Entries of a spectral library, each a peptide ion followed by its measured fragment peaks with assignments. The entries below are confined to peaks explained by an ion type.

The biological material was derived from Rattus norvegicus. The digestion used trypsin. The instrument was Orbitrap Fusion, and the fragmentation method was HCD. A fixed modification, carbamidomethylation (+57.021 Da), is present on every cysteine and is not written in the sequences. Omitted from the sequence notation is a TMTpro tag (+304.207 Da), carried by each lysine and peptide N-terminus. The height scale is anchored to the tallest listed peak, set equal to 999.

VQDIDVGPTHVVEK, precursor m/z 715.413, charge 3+
209.140 25 int. HV-CO
237.135 22 int. HV
305.214 130 tag ion
376.288 341 a1+
404.283 999 b1+
451.320 68 y1+
532.342 23 b2+
562.352 12 y2-H2O+
580.362 60 y2+
647.368 81 b3+
679.431 122 y3+
683.867 11 b10++
760.453 23 b4+
778.500 44 y4+
875.479 121 b5+
974.548 45 b6+
1031.570 41 b7+
1211.662 13 b9-H2O+
1229.669 13 b9+
Confidence in the match: very strong

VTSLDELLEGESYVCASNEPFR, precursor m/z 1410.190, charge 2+
120.081 103 immonium F
136.076 52 immonium Y
175.119 206 y1+
217.134 158 int. PF-CO
245.077 70 int. DE
245.128 77 int. PF
305.161 44 y2-NH3+
305.214 414 tag ion
358.161 86 int. LDE
376.288 663 a1+
402.214 214 y3-NH3+
404.283 999 b1+
419.240 548 y3+
487.320 68 b2-H2O+
505.330 330 b2+
530.271 66 y4-H2O+
548.284 86 y4+
564.368 58 a3+
574.353 197 b3-H2O+
592.363 285 b3+
645.299 64 y5-NH3+
662.325 55 y5+
677.451 67 a4+
687.436 62 b4-H2O+
705.447 148 b4+
749.357 97 y6+
820.396 65 y7+
820.474 605 b5+
921.521 58 a6+
949.515 469 b6+
980.426 158 y8+
1062.602 242 b7+
1329.587 160 y11+
1330.589 180 y11+ 13C
1515.655 189 y13+
1516.657 313 y13+ 13C
1644.691 66 y14+
1870.861 58 y16+
1982.895 86 y17-NH3+
1999.901 45 y17+
Confidence in the match: very strong

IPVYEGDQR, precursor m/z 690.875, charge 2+
136.076 49 immonium Y
157.108 40 y1-H2O+
158.092 45 y1-NH3+
169.134 51 int. PV-CO
175.119 203 y1+
197.128 64 int. PV
285.167 67 y2-H2O+
286.151 162 y2-NH3+
293.113 37 int. YE
303.177 999 y2+
305.214 296 tag ion
360.191 42 int. PVY
390.303 364 a1+
418.298 455 b1+
465.161 29 int. YEGD
475.226 95 y4+
489.234 35 int. PVYE
546.255 16 int. PVYEG
586.425 15 a3+
614.419 62 b3+
661.283 53 int. PVYEGD
946.425 25 y8-NH3+
963.453 204 y8+
Confidence in the match: very strong

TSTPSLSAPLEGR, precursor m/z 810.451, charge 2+
158.093 214 y1-NH3+
175.119 419 y1+
183.150 248 int. PL-CO
211.145 245 int. PL
232.141 999 y2+
305.214 340 tag ion
340.187 173 int. PLE
378.268 155 a1+
406.262 663 b1+
475.283 117 b2-H2O+
493.295 311 b2+
554.295 263 y5-NH3+
566.347 237 a3+
571.321 451 y5+
576.332 174 b3-H2O+
594.342 689 b3+
642.356 230 y6+
729.389 229 y7+
760.416 113 b5-H2O+
778.427 304 b5+
891.509 140 b6+
960.535 133 b7-H2O+
978.539 130 b7+
1026.558 795 y10+
1049.579 197 b8+
1214.636 247 y12+
Confidence in the match: very strong

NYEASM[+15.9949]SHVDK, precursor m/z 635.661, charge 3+
136.076 93 immonium Y
197.103 173 int. SH-CO
207.088 48 int. SH-H2O
209.140 182 int. HV-CO
217.064 34 int. SM[+15.9949]-H2O
225.098 179 int. SH
235.075 31 int. SM[+15.9949]
237.135 119 int. HV
293.113 31 int. YE
305.214 228 tag ion
324.167 52 int. SHV
352.161 37 int. HVD
391.262 68 a1+
401.741 74 y4++
419.257 321 b1+
451.320 744 y1+
554.325 169 a2+
566.347 999 y2+
582.321 300 b2+
665.415 500 y3+
683.369 63 a3+
711.363 543 b3+
754.404 35 a4+
782.400 327 b4+
802.474 112 y4+
841.436 70 a5+
851.422 180 b5-H2O+
869.432 261 b5+
889.507 61 y5+
952.469 130 b6-CH4SO+
1016.469 60 b6+
1039.501 172 b7-CH4SO+
1085.489 49 b7-H2O+
1103.493 51 b7+
Confidence in the match: very strong

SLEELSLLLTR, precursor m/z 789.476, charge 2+
158.093 201 y1-NH3+
175.119 999 y1+
259.140 202 y2-NH3+
305.214 795 tag ion
372.176 211 int. LEE
392.246 501 b1+
502.334 157 y4+
505.330 303 b2+
634.372 239 b3+
702.449 156 y6+
763.416 461 b4+
815.534 488 y7+
876.498 222 b5+
944.575 377 y8+
945.523 436 b6-H2O+
963.529 216 b6+
1058.602 288 b7-H2O+
Confidence in the match: very strong